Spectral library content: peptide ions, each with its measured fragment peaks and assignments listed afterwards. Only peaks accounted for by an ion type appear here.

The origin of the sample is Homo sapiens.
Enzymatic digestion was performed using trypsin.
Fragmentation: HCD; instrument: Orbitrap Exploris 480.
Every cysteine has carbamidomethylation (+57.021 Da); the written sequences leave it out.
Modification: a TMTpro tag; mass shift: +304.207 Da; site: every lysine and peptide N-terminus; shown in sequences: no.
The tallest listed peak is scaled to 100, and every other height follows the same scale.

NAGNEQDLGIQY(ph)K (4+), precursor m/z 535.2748
101.071	36	imm. Q
102.055	28	imm. E
216.042	62	imm. Y(ph)
226.083	13	int(NE-H2O)
244.093	20	int(NE)
286.140	15	int(DLG)
305.215	15	intact tag
403.195	80	y3-NH3++
411.708	10	y3++
419.258	100	b1+
451.320	73	y1+
490.295	46	b2+
530.290	14	b3-NH3+
547.316	58	b3+
661.360	40	b4+
694.350	76	y2+
790.402	10	b5+
805.382	35	y3-NH3+
1033.486	10	b7+
Estimated probability: 0.99

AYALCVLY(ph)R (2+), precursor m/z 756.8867
112.087	36	imm. R-NH3
175.119	100	y1+
216.043	35	imm. Y(ph)
348.258	27	a1+
376.252	41	b1+
610.354	46	b3+
723.439	29	b4+
883.469	31	b5+
974.454	25	y7+
1137.516	46	y8+
Estimated probability: 0.99

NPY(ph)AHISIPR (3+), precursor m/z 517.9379
110.071	83	imm. H
175.119	17	y1+
181.108	7	int(AH-CO)
209.103	6	int(AH)
216.042	5	imm. Y(ph)
223.156	10	int(HI-CO)
251.150	6	int(HI)
255.145	35	y2-NH3+
272.172	29	y2+
313.095	8	int(PY(ph)-CO)
341.090	13	int(PY(ph))
361.719	14	y6++
385.256	7	y3+
391.263	5	a1+
412.127	7	int(PY(ph)A)
419.258	100	b1+
472.288	75	y4+
484.222	28	b5++
516.310	5	b2+
549.186	7	int(PY(ph)AH)
567.279	37	y9++
575.275	15	b7-H2O++
585.372	63	y5+
722.431	29	y6+
731.345	5	a3+
759.340	15	b3+
793.468	27	y7+
802.383	9	a4+
830.377	23	b4+
1036.499	6	y8+
1133.551	34	y9+
Estimated probability: 0.99

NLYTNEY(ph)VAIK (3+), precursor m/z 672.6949
102.055	15	imm. E
136.076	33	imm. Y
216.042	51	imm. Y(ph)
216.098	22	int(TN)
244.093	18	int(NE)
305.214	9	intact tag
355.069	14	int(EY(ph)-H2O)
373.080	9	int(EY(ph))
419.257	21	b1+
451.320	100	y1+
487.122	9	int(NEY(ph))
504.347	7	a2+
532.341	58	b2+
564.404	61	y2+
635.441	54	y3+
695.405	84	b3+
734.509	26	y4+
778.442	14	b4-H2O+
796.452	48	b4+
910.496	23	b5+
1039.537	27	b6+
Estimated probability: 0.99

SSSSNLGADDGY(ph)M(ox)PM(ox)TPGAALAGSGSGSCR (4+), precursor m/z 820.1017
155.081	10	int(PG)
175.118	8	y1+
185.128	7	int(AL)
226.118	13	int(PGA)
245.095	15	int(M(ox)P)
297.155	14	int(PGAA)
328.132	12	int(PM(ox)T-H2O)
346.142	17	int(PM(ox)T)
479.202	10	y4+
479.277	7	b2+
566.234	13	y5+
566.309	17	b3+
623.255	28	y6+
635.330	13	b4-H2O+
653.341	17	b4+
710.287	18	y7+
739.390	9	a5+
767.308	87	y8+
767.384	100	b5+
838.345	64	y9+
852.471	8	a6+
880.468	25	b6+
937.489	14	b7+
951.429	22	y10+
1008.528	8	b8+
1022.465	15	y11+
1150.524	8	y13+
1247.577	45	y14+
1348.626	9	y15+
1528.715	8	y17-CH4SO+
1529.714	9	y17-CH4SO+ isotope
1592.713	10	y17+
Estimated probability: 0.95

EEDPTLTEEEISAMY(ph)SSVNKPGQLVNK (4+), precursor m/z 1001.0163
231.097	21	int(TE)
241.081	16	int(EE-H2O)
259.092	27	int(EE)
305.214	19	intact tag
360.140	13	int(TEE)
396.224	17	int(PGQL)
451.320	26	y1+
489.182	16	int(TEEE)
530.327	14	y7++
533.146	14	int(SAMY(ph))
547.352	14	y2-H2O+
565.362	42	y2+
664.430	32	y3+
678.325	100	b3+
746.478	20	y8++
746.979	21	y8++ isotope
777.515	18	y4+
803.498	41	y9++
853.034	17	y10++
858.415	18	b5-H2O+
876.425	39	b5+
896.550	24	y11++
940.064	23	y12++
989.509	92	b6+
1059.646	69	y7+
1090.557	28	b7+
1127.101	20	y14++
1206.135	17	y16++
1219.600	23	b8+
1477.687	21	b10+
Estimated probability: 0.95